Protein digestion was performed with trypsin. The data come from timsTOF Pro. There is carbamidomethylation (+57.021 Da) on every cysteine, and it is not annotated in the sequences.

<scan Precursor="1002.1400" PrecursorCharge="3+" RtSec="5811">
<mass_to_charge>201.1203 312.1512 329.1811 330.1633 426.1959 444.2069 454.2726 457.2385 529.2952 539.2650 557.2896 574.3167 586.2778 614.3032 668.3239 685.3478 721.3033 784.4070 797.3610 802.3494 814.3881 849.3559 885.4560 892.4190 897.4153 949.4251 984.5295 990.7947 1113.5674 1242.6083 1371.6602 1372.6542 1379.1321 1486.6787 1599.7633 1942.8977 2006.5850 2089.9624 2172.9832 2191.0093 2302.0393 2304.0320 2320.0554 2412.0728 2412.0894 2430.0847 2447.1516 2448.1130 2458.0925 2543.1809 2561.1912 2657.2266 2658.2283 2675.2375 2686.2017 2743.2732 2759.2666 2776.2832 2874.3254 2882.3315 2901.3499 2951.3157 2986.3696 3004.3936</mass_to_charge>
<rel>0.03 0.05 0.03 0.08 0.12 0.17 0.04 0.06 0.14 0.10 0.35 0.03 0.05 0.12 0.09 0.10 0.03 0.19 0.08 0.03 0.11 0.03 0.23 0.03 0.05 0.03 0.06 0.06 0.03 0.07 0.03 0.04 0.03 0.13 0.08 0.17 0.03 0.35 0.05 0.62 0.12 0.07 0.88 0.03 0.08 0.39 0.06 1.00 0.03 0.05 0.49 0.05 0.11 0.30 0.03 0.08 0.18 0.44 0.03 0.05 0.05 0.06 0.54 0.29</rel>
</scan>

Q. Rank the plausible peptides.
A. {"DITNLQETFDDIIDEEEVTGLCGLHK": 0.99}

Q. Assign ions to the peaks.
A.
mz,ion
454.2726,y4
614.3032,y5
784.4070,y7
885.4560,y8
984.5295,y9
1113.5674,y10
1242.6083,y11
1371.6602,y12
1486.6787,y13
1599.7633,y14
1942.8977,y17
2089.9624,y18
2191.0093,y19
2320.0554,y20
2448.1130,y21
2561.1912,y22
2675.2375,y23
892.4190,y23^3+
2776.2832,y24
330.1633,b3
444.2069,b4
557.2896,b5
685.3478,b6
814.3881,b7
2172.9832,y19-18
2302.0393,y20-18
2430.0847,y21-18
2543.1809,y22-18
2657.2266,y23-18
2658.2283,y23-17
2759.2666,y24-17
312.1512,b3-18
426.1959,b4-18
668.3239,b6-17
797.3610,b7-17
201.1203,a2
529.2952,a5
3004.3936,precursor
329.1811,int(ITN)
457.2385,int(TNLQ)
1372.6542,y12 M+1